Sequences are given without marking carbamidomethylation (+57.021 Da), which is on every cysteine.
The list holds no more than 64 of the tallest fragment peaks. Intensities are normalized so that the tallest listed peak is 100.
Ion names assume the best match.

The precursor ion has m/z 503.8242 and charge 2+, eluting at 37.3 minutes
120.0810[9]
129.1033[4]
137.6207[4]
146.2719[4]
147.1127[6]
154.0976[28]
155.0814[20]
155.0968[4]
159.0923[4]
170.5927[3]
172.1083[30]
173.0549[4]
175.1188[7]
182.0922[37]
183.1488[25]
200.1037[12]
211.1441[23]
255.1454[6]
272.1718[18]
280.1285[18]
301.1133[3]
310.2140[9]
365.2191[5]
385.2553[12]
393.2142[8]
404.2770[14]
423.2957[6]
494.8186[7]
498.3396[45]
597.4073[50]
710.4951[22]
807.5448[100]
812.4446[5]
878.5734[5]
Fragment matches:
175.1188,y1+ +R
272.1718,y2+ +P
385.2553,y3+ +I
498.3396,y4+ +L
597.4073,y5+ +V
710.4951,y6+ +L
807.5448,y7+ +P
404.2770,y7++
878.5734,y8+ +A
200.1037,b2+ +QA
255.1454,y2-NH3+
182.0922,b2-H2O+
280.1285,b3-NH3+
393.2142,b4-NH3+
172.1083,a2+
494.8186,prec-H2O++
183.1488,internal PL-CO
211.1441,internal PL
310.2140,internal PLV
423.2957,internal PLVL
Assignment: QAPLVLIPR - 0.99
PTMs: none | Precursor mass error: +0.3 ppm | Share of listed intensity explained: 81% | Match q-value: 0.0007 | From protein: Penicillin-binding protein activator LpoA (lpoA, P45464) | Taxon: Escherichia coli | Precursor neutral mass: 1005.634 Da | Order not shown by the fragments: none

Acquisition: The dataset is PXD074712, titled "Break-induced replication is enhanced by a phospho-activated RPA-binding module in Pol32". Species listed for the study: Escherichia coli and Saccharomyces cerevisiae. Sample details: material: recombinant Trx-Pol32 RBM (aa 248-264) fusion protein expressed in E. coli; treatment: in vitro kinase reaction with TAP-tagged Cdc5. Proteins were proteolysed with trypsin. Which instrument and fragmentation? Orbitrap Exploris 480 and HCD.